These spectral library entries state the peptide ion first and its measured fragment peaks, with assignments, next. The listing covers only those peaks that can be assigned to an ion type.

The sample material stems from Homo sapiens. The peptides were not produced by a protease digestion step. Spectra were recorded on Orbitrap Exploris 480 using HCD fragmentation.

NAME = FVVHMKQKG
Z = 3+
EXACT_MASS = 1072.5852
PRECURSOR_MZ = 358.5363
| mass | Abund | assignment |
| ---: | ---: | ---: |
| 120.081 | 100 | imm(F) |
| 364.697 | 32 | y6++ |
| 219.149 | 14 | a2+ |
| 414.232 | 13 | y7++ |
| 110.071 | 13 | imm(H) |
| 591.328 | 12 | y5+ |
| 171.149 | 10 | VV-CO internal |
| 237.135 | 10 | VH internal |
| 728.389 | 7 | y6+ |
| 463.766 | 7 | y8++ |
| 356.185 | 6 | y6-NH3++ |
| 460.288 | 5 | y4+ |
| 204.135 | 4 | y2+ |
| 336.203 | 4 | VVH internal |
| 269.107 | 3 | HM internal |
| 209.140 | 3 | VH-CO internal |
| 388.201 | 3 | MKQ internal |
| 315.166 | 3 | y3-NH3+ |
| 516.298 | 2 | MKQK internal |
| 260.143 | 2 | MK internal |
| 397.203 | 2 | HMK internal |
| 314.181 | 2 | y3-H2O+ |
| 332.193 | 2 | y3+ |
| 405.720 | 2 | y7-NH3++ |
| 199.144 | 2 | VV internal |
| 247.144 | 2 | b2+ |
| 257.161 | 2 | KQ internal |
| 574.306 | 2 | y5-NH3+ |
| 187.108 | 1 | y2-NH3+ |
| 525.259 | 1 | HMKQ internal |
| 385.256 | 1 | KQK internal |
| 711.357 | 1 | y6-NH3+ |
| 455.252 | 1 | y8-NH3++ |
$$$$
Posterior probability: 99%